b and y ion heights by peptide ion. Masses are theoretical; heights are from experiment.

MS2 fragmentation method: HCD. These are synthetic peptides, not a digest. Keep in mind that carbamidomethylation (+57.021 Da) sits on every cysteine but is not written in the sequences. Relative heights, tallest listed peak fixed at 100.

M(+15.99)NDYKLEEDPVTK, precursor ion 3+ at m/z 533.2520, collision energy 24
```text
  (444.282 100.0) "y4"
  (668.835 73.0) "y11²⁺"
  (611.322 71.0) "y10²⁺"
  (725.857 50.0) "y12²⁺"
  (577.737 42.0) "b9²⁺"
  (688.351 38.0) "y6"
  (262.086 27.0) "b2"
  (529.790 26.0) "y9²⁺"
  (248.160 25.0) "y2"
  (559.309 25.0) "y5"
  (377.113 22.0) "b3"
  (817.394 22.0) "y7"
  (455.702 16.0) "b7²⁺"
  (222.644 15.0) "y4²⁺"
  (147.113 13.0) "y1"
  (930.478 13.0) "y8"
  (465.743 12.0) "y8²⁺"
  (540.176 10.0) "b4"
  (626.264 9.0) "b10²⁺"
  (520.224 8.0) "b8²⁺"
  (391.181 6.0) "b6²⁺"
  (668.271 6.0) "b5"
  (280.158 5.0) "y5²⁺"
  (334.639 4.0) "b5²⁺"
  (781.355 4.0) "b6"
  (344.679 3.0) "y6²⁺"
  (347.229 3.0) "y3"
  (409.201 3.0) "y7²⁺"
  (675.798 3.0) "b11²⁺"
  (910.398 3.0) "b7"
  (1154.467 3.0) "b9"
```

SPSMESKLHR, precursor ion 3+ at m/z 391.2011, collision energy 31
```text
  (494.256 100.0) "y8²⁺"
  (425.262 57.0) "y3"
  (640.389 47.0) "y5"
  (175.119 46.0) "y1"
  (769.432 46.0) "y6"
  (312.178 39.0) "y2"
  (185.092 31.0) "b2"
  (450.740 30.0) "y7²⁺"
  (320.698 23.0) "y5²⁺"
  (542.782 16.0) "y9²⁺"
  (385.219 15.0) "y6²⁺"
  (553.357 13.0) "y4"
  (987.504 13.0) "y8"
  (900.472 10.0) "y7"
  (532.207 6.0) "b5"
  (499.242 4.0) "b9²⁺"
  (213.135 3.0) "y3²⁺"
  (156.593 2.0) "y2²⁺"
  (277.182 2.0) "y4²⁺"
```

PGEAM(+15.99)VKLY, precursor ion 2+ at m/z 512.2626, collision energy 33
```text
  (601.265 100.0) "b6"
  (421.726 93.0) "b8²⁺"
  (182.081 90.0) "y1"
  (502.197 69.0) "b5"
  (729.360 61.0) "b7"
  (295.165 57.0) "y2"
  (284.124 53.0) "b3"
  (155.081 51.0) "b2"
  (926.465 47.0) "y8"
  (355.161 38.0) "b4"
  (423.260 36.0) "y3"
  (740.401 17.0) "y6"
  (522.329 14.0) "y4"
  (842.444 12.0) "b8"
  (365.184 9.0) "b7²⁺"
  (669.364 9.0) "y5"
  (869.444 8.0) "y7"
```

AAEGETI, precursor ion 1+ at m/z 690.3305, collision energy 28
```text
  (458.188 100.0) "b5"
  (559.236 99.0) "b6"
  (548.256 44.0) "y5"
  (272.124 18.0) "b3"
  (233.150 17.0) "y2"
  (329.146 15.0) "b4"
  (143.081 14.0) "b2"
  (419.214 13.0) "y4"
```

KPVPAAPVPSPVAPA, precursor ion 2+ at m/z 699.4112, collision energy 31
```text
  (187.108 100.0) "y2"
  (1211.715 48.0) "b13"
  (760.472 23.0) "b8"
  (258.145 19.0) "y3"
  (944.556 16.0) "b10"
  (1140.678 14.0) "b12"
  (564.350 8.0) "b6"
  (521.308 7.0) "b11²⁺"
  (325.223 5.0) "b3"
  (454.266 4.0) "y5"
  (472.782 3.0) "b10²⁺"
  (570.842 3.0) "b12²⁺"
  (606.361 2.0) "b13²⁺"
  (638.351 2.0) "y7"
  (226.155 1.0) "b2"
  (493.313 1.0) "b5"
```

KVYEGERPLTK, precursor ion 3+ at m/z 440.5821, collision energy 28
```text
  (546.788 100.0) "y9²⁺"
  (596.322 82.0) "y10²⁺"
  (929.505 25.0) "y8"
  (800.462 22.0) "y7"
  (587.317 19.0) "b10²⁺"
  (147.113 16.0) "y1"
  (400.735 11.0) "y7²⁺"
  (465.256 10.0) "y8²⁺"
  (536.793 10.0) "b9²⁺"
  (248.160 8.0) "y2"
  (458.297 5.0) "y4"
  (1092.568 5.0) "y9"
  (228.171 3.0) "b2"
  (431.725 3.0) "b7²⁺"
  (614.398 3.0) "y5"
  (520.277 2.0) "b4"
  (307.703 1.0) "y5²⁺"
  (391.234 1.0) "b3"
  (480.251 1.0) "b8²⁺"
  (743.441 1.0) "y6"
```

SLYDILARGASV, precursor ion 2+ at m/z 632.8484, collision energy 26
```text
  (673.399 100.0) "y7"
  (560.315 72.0) "y6"
  (1064.573 68.0) "y10"
  (901.510 64.0) "y9"
  (201.123 59.0) "b2"
  (205.118 46.0) "y2"
  (479.214 41.0) "b4"
  (786.483 38.0) "y8"
  (1060.579 36.0) "b10"
  (489.278 25.0) "y5"
  (532.790 21.0) "y10²⁺"
  (592.298 19.0) "b5"
  (364.187 15.0) "b3"
  (932.520 15.0) "b8"
  (495.274 7.0) "b9²⁺"
  (118.086 6.0) "y1"
  (705.382 6.0) "b6"
  (1147.611 6.0) "b11"
  (989.541 5.0) "b9"
  (393.745 4.0) "y8²⁺"
  (530.793 4.0) "b10²⁺"
  (333.177 3.0) "y4"
  (776.419 3.0) "b7"
  (466.764 2.0) "b8²⁺"
  (276.155 1.0) "y3"
```

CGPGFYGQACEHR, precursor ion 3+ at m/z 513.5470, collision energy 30
```text
  (661.291 100.0) "y11²⁺"
  (672.288 76.0) "y5"
  (857.368 59.0) "y7"
  (601.251 53.0) "y4"
  (510.719 40.0) "y8²⁺"
  (612.764 34.0) "y10²⁺"
  (218.059 31.0) "b2"
  (175.119 30.0) "y1"
  (519.202 30.0) "b5"
  (429.188 25.0) "y7²⁺"
  (312.178 23.0) "y2"
  (1020.432 22.0) "y8"
  (584.254 21.0) "y9²⁺"
  (301.129 14.0) "y4²⁺"
  (336.648 14.0) "y5²⁺"
  (800.347 14.0) "y6"
  (1224.521 10.0) "y10"
  (156.593 7.0) "y2²⁺"
  (315.112 7.0) "b3"
  (682.265 7.0) "b6"
  (372.134 4.0) "b4"
  (1167.500 3.0) "y9"
  (400.677 2.0) "y6²⁺"
```

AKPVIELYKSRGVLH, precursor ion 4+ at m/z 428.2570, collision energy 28
```text
  (504.296 100.0) "y13³⁺"
  (657.880 43.0) "y11²⁺"
  (156.077 23.0) "y1"
  (601.338 15.0) "y10²⁺"
  (707.414 13.0) "y12²⁺"
  (536.817 11.0) "y9²⁺"
  (200.139 10.0) "b2"
  (480.275 7.0) "y8²⁺"
  (398.743 4.0) "y7²⁺"
  (269.161 3.0) "y2"
  (438.922 3.0) "y11³⁺"
  (668.384 3.0) "y6"
  (358.214 2.0) "y9³⁺"
  (396.261 2.0) "b4"
  (471.945 2.0) "y12³⁺"
  (796.479 2.0) "y7"
  (959.542 2.0) "y8"
  (638.387 1.0) "b6"
```

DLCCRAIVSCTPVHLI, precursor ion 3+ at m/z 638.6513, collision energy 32
```text
  (382.245 100.0) "y3"
  (776.318 87.0) "b6"
  (578.366 86.0) "y5"
  (889.402 86.0) "b7"
  (388.663 63.0) "b6²⁺"
  (926.476 58.0) "y8"
  (229.118 42.0) "b2"
  (679.414 42.0) "y6"
  (843.418 32.0) "y14²⁺"
  (353.144 29.0) "b5²⁺"
  (988.470 27.0) "b8"
  (289.687 20.0) "y5²⁺"
  (445.205 20.0) "b7²⁺"
  (839.444 20.0) "y7"
  (1025.545 20.0) "y9"
  (705.281 16.0) "b5"
  (132.102 15.0) "y1"
  (763.403 14.0) "y13²⁺"
  (245.186 13.0) "y2"
  (494.739 12.0) "b8²⁺"
  (1075.502 8.0) "b9"
  (481.313 7.0) "y4"
  (420.226 6.0) "y7²⁺"
  (340.211 5.0) "y6²⁺"
  (538.255 5.0) "b9²⁺"
  (463.742 3.0) "y8²⁺"
  (513.276 2.0) "y9²⁺"
  (1235.533 2.0) "b10"
```

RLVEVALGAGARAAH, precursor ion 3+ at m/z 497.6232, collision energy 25
```text
  (668.409 100.0) "b6"
  (497.283 85.7) "y11²⁺"
  (710.369 40.0) "y8"
  (156.077 34.3) "y1"
  (582.311 25.7) "y6"
  (355.688 22.9) "y8²⁺"
  (597.372 17.1) "b5"
  (334.708 14.3) "b6²⁺"
  (412.230 14.3) "y9²⁺"
  (419.761 14.3) "b8²⁺"
  (653.348 11.4) "y7"
  (327.178 8.6) "y7²⁺"
  (781.493 8.6) "b7"
  (838.515 8.6) "b8"
  (391.250 5.7) "b7²⁺"
  (447.749 5.7) "y10²⁺"
  (525.289 5.7) "y5"
  (823.453 5.7) "y9"
  (291.659 2.9) "y6²⁺"
  (299.190 2.9) "b5²⁺"
```